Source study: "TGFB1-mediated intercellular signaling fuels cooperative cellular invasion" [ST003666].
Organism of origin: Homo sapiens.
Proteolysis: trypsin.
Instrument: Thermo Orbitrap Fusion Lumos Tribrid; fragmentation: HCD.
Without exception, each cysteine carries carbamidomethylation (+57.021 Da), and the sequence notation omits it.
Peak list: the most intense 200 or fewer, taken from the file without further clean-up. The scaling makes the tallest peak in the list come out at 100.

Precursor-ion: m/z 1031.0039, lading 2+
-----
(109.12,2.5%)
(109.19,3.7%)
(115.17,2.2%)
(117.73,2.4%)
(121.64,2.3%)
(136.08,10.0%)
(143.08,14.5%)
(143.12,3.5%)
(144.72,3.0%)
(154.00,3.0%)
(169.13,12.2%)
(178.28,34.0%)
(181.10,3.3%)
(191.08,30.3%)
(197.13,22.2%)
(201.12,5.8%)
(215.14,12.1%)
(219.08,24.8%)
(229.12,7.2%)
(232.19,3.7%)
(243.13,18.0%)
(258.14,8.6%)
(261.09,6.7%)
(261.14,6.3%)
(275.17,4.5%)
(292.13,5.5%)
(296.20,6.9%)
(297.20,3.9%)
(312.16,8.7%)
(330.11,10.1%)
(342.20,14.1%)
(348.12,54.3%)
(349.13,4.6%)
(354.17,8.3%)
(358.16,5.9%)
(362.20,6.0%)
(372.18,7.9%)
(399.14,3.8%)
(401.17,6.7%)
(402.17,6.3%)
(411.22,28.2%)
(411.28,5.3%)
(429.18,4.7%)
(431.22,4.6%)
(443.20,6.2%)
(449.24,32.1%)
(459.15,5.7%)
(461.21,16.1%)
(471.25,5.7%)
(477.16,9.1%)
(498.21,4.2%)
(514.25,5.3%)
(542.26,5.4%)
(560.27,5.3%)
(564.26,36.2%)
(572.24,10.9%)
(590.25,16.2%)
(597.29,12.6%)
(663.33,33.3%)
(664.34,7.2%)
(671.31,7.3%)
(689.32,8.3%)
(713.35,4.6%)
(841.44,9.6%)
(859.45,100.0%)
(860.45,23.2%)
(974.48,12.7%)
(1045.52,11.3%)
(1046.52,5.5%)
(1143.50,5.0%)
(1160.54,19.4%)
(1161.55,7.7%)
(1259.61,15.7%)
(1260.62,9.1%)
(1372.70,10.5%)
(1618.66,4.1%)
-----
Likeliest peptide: SMEIEVLVDADPVVDSSQK
Estimated probability: 99%
Modified residues: none; Formula: C87H145N21O34S; Calculated mass: 2059.9984 Da; Error: -2.5 ppm; Protein match: Cytosolic acyl coenzyme A thioester hydrolase (ACOT7, O00154); Protein's organism: Homo sapiens; Order not shown by the fragments: S1-M2, P12-V13, Q18-K19
What each peak is:
169.13	internal PV-28
191.08	a2
197.13	internal PV
201.12	internal EV-28
215.14	internal EI-28
219.08	b2
229.12	internal EV
243.13	internal EI
258.14	y2-17
261.09	internal ME
275.17	y2
296.20	internal PVV
312.16	internal DPV
330.11	b3-18
342.20	internal IEV
348.12	b3
349.13	b3+i
354.17	internal EIE-18
362.20	y3
372.18	internal EIE
401.17	internal VDAD
411.22	internal DPVV
431.22	y4-18
443.20	b4-18
449.24	y4
461.21	b4
471.25	internal EIEV
514.25	y10-18^2
564.26	y5
572.24	b5-18
590.25	b5
663.33	y6
664.34	y6+i
671.31	b6-18
689.32	b6
841.44	y8-18
859.45	y8
860.45	y8+i
974.48	y9
1045.52	y10
1046.52	y10+i
1160.54	y11
1161.55	y11+i
1259.61	y12
1260.62	y12+i
1372.70	y13